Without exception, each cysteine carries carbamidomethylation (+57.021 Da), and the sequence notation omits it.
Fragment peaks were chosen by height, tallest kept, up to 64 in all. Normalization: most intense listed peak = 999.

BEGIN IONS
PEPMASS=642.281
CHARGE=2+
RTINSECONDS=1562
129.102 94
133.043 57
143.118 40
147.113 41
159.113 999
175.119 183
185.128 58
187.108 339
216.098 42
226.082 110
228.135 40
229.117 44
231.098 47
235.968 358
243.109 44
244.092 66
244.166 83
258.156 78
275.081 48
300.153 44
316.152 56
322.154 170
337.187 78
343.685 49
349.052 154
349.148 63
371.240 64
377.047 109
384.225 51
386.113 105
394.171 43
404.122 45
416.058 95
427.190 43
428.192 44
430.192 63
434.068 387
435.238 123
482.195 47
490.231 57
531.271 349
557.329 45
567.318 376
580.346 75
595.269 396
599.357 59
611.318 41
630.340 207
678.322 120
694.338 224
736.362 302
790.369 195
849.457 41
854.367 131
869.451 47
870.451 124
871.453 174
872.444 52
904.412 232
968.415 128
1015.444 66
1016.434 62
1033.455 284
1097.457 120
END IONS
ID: SVENCVCIM[+15.9949]R (confidence 99%)
Modified residues: oxidation on M9 | Monoisotopic mass: 1282.5468 Da | Share of listed intensity explained: 53% | Organism: Homo sapiens | Stretches of unproven order: S1-V2
Assignments: a2 = 159.113; y4 = 595.269; y4-CH4SO = 531.271; b2 = 187.108; y8-CH4SO = 1033.455; y7-CH4SO = 904.412; y5 = 694.338; y5-CH4SO = 630.340; y6-CH4SO = 790.369; y1 = 175.119; y2 = 322.154; y6 = 854.367; y7 = 968.415; y3 = 435.238; y8 = 1097.457; internal ENC-H2O = 386.113; y2-CH4SO = 258.156; y3-CH4SO = 371.240; b4 = 430.192; immonium C(cam) = 133.043; b3 = 316.152; internal ENC = 404.122

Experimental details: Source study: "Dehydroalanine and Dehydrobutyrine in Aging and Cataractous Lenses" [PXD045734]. Organism(s): Homo sapiens. Sample details: material: lens fiber cells; extract: urea-insoluble fraction. Proteins were cut into peptides with trypsin. Which instrument and fragmentation? Q Exactive and HCD.